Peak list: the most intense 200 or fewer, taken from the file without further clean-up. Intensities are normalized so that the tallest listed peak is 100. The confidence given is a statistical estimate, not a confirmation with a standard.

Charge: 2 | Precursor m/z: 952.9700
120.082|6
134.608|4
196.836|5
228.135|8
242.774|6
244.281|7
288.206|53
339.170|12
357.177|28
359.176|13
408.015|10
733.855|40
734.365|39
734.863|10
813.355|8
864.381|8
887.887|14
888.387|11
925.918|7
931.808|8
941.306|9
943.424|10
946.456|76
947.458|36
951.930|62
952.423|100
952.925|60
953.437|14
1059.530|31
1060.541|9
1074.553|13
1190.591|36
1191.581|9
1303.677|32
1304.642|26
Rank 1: ELNMIIMLPDETTDLR as its M+1 isotope
Conf.: 85%
Runners-up: something unlisted (15%)
Elemental formula: C81H138N20O28S2; Calculated mass: 1902.9431 Da; Share of listed intensity explained: 45%; Backbone bonds with an ion: 7 of 15; Taxon: Homo sapiens; Measured neutral mass: 1903.925 Da (M+1 peak)
Matched peaks: y8 946.456, y2 288.206, y6 734.365, y10 1190.591, y8 M+1 947.458, y11 1303.677, y9 1059.530, b3 357.177, internal LNM 359.176, b3-H2O 339.170, y9 M+1 1060.541, internal LN 228.135

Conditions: The sample was prepared from Homo sapiens. Digestion enzyme: trypsin. For these spectra the fragmentation method was HCD.